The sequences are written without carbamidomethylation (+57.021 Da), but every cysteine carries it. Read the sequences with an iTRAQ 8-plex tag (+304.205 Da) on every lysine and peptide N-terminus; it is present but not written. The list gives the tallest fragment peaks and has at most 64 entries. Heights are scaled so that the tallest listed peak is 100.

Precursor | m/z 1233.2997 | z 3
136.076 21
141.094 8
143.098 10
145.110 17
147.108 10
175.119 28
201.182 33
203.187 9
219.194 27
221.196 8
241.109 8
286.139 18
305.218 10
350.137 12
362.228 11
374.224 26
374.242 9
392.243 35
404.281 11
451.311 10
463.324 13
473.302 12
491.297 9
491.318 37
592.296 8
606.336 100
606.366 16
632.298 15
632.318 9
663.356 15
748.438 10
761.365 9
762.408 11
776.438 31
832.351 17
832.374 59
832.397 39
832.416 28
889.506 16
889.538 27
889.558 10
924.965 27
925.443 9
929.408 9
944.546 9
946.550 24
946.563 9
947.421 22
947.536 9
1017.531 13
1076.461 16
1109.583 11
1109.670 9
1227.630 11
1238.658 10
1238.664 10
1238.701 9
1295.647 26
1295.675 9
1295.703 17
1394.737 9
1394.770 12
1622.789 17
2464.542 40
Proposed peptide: SVN(+0.98)GLLGYEGVEVINPEGGKEDAEEEAQR - 99%
Elemental formula: C144[13C]14H253N41[15N]2O58
Intensity explained: 49%
Bonds covered: 17 of 28
Ion assignments: imm. Y (136.08) | y1+ (175.12) | int. N(+0.98)GL (286.14) | b1+ (392.24) | a2+ (463.32) | b2-H2O+ (473.30) | b2+ (491.32) | b3+ (606.34) | y5+ (632.30) | b4+ (663.36) | b5+ (776.44) | y7+ (832.37) | b6+ (889.54) | y14++ (924.97) | y8-H2O+ (929.41) | b7+ (946.55) | y8+ (947.42) | y9+ (1076.46) | precursor-NH3+++ (1227.63) | b9+ (1238.66) | b10+ (1295.68) | b11+ (1394.74) | y12+ (1622.79)

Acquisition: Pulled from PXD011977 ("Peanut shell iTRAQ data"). Sample species: Arachis hypogaea. Experimental condition: run type: fraction series; material: shell; extract: high-pH reversed-phase peptide fraction; itraq channels: mixed treatment conditions. The peptides result from digestion with trypsin. These spectra were measured on TripleTOF 5600.